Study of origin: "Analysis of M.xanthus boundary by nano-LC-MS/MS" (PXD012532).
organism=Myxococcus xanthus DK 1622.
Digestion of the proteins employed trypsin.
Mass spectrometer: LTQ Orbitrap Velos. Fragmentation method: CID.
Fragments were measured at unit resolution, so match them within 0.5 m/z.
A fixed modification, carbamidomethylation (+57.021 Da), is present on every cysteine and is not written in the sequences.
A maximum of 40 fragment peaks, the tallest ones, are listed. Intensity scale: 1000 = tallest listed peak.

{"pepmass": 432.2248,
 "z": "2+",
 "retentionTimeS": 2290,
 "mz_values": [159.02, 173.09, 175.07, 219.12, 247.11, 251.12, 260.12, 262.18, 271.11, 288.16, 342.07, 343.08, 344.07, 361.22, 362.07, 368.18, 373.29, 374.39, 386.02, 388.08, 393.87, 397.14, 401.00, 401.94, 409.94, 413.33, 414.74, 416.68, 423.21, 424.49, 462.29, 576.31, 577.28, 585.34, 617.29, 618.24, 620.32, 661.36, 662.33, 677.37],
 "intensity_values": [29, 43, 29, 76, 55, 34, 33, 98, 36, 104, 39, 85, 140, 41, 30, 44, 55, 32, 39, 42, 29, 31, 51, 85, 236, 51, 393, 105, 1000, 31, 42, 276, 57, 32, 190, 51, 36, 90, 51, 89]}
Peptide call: WTNTVSR, 0.99
Modifications: none
Theoretical neutral mass: 862.4297 Da
Share of listed intensity explained: 47%
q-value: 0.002
Species: Myxococcus xanthus
Neutral mass: 862.435 Da
Order not fixed by the main ion series: none
Annotated peaks:
- y1, 175.07
- y2, 262.18
- y3, 361.22
- y4, 462.29
- y5, 576.31
- y6, 677.37
- b2, 288.16
- b5-17, 585.34
- a2, 260.12
- a6, 661.36
- precursor-18^2+, 423.21
- y5 M+1, 577.28